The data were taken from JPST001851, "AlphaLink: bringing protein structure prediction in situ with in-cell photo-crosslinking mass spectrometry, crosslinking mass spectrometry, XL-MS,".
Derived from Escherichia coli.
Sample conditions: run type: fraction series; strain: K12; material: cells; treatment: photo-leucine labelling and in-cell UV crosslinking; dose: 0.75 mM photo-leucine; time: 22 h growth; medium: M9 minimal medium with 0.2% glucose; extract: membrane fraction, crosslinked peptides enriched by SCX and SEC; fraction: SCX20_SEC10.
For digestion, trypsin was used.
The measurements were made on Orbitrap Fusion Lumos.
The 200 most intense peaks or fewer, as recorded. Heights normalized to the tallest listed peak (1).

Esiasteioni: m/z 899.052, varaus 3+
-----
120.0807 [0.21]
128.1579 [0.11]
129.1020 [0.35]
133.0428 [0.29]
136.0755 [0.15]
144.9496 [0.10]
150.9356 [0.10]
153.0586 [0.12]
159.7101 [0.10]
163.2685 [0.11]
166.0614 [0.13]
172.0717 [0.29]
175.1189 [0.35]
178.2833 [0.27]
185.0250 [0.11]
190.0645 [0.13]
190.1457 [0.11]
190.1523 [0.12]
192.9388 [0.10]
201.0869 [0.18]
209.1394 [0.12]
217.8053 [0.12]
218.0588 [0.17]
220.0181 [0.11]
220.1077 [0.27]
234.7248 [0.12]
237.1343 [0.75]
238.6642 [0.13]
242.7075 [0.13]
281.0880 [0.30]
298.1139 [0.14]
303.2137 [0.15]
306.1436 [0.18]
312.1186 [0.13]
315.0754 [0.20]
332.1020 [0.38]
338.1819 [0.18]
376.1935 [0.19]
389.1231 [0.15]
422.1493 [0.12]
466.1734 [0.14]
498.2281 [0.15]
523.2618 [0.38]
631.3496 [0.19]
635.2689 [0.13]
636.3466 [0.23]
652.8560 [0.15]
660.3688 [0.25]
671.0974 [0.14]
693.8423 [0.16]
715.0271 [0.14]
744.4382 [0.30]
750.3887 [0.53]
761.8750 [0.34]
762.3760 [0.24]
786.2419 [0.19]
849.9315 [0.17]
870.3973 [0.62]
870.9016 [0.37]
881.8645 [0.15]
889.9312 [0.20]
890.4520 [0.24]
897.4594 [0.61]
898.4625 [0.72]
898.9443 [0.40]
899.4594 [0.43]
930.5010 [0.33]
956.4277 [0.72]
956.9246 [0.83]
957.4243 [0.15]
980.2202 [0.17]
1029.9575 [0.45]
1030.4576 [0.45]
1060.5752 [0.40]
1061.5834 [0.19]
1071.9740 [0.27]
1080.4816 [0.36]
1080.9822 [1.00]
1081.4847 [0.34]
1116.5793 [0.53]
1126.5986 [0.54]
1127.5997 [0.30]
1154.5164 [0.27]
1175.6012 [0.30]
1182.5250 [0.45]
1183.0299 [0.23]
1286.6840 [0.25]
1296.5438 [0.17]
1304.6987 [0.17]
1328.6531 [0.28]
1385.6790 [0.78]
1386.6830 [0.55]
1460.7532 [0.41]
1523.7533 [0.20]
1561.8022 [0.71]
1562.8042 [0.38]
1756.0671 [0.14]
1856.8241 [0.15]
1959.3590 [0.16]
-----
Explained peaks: y1+ +R 175.12; y3+ +NS 376.19; y4+ +F 523.26; y5+ +L 636.35; y6+ +N 750.39; y9+ +TKF 1126.60; y11+ +SD 1328.65; y12+ +G 1385.68; y13++ +H 761.88; y15++ +GC[Carbamidomethyl] 870.40; y17++ +GD 956.43; y18++ +F 1029.96; y19++ +T 1080.48; y21++ +GF 1182.53; b2+ +NG 172.07; b3+ +C[Carbamidomethyl] 332.10; b4+ +G 389.12; y19-NH3++ 1071.97; b3-NH3+ 315.08; int. GFT 306.14; int. GC[Carbamidomethyl]GF 422.15; int. C[Carbamidomethyl]GFT 466.17; immonium F 120.08; immonium C(cam) 133.04; y13++ 13C 762.38; y15++ 13C 870.90; y17++ 13C 956.92; y17++ 13C2 957.42; y18++ 13C 1030.46; y9+ 13C 1127.60; y21++ 13C 1183.03; y12+ 13C 1386.68
Best hit: NGC[Carbamidomethyl]GFTFGDGC[Carbamidomethyl]HGSDTKFNLFNSR
Reliability: 99%
Theoretical neutral mass: 2694.1340 Da
Cleavages seen: 16 of 23
From protein: Respiratory nitrate reductase 1 beta chain (narH, P11349)
Precursor neutral mass: 2694.134 Da
Order not shown by the fragments: N1-G2, G8-D9, G10-C11, S14-D15, T16-F18, N22-S23